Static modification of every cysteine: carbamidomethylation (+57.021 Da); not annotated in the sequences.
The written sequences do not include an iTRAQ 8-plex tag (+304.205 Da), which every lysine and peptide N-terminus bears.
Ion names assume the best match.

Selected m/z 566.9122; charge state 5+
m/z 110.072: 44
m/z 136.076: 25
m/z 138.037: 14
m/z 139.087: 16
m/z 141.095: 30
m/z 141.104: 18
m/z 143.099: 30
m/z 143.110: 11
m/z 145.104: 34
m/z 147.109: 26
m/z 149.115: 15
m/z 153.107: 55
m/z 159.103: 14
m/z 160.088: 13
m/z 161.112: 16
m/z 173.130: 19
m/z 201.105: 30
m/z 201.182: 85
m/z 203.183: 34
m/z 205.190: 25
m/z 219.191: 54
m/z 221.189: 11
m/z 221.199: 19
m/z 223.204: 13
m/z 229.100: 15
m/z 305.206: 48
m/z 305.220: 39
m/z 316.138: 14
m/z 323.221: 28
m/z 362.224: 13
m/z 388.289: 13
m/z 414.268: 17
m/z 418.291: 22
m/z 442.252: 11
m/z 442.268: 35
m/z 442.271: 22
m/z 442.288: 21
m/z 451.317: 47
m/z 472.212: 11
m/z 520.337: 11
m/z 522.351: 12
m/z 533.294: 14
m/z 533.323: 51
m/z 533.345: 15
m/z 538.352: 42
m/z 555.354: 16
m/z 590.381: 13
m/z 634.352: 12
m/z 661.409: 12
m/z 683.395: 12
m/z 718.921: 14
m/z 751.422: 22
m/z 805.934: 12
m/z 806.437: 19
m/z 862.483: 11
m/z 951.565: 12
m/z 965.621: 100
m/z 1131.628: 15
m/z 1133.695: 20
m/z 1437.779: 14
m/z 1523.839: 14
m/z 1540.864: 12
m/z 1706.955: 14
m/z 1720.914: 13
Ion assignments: 418.291 (b1) | 522.351 (y2) | 533.323 (b2) | 661.409 (b7²⁺) | 718.921 (b8²⁺) | 751.422 (y4) | 965.621 (b3) | 1133.695 (b5) | 1523.839 (b9)
Proposed sequence: LDKPASTDSQPMSIDNKA
Confidence: 0.99
Calculated monoisotopic mass: 2829.5310 Da | Error: -2.3 ppm | Explained intensity: 18% | Organism: Arachis hypogaea | Order taken from the database: P4-A5, S6-T7, Q10-I14, D15-N16, K17-A18

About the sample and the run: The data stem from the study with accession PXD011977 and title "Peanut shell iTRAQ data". The sample analysed here came from Arachis hypogaea. Sample conditions: run type: fraction series; material: shell; extract: high-pH reversed-phase peptide fraction; itraq channels: mixed treatment conditions. Digest: trypsin. Instrument | TripleTOF 5600.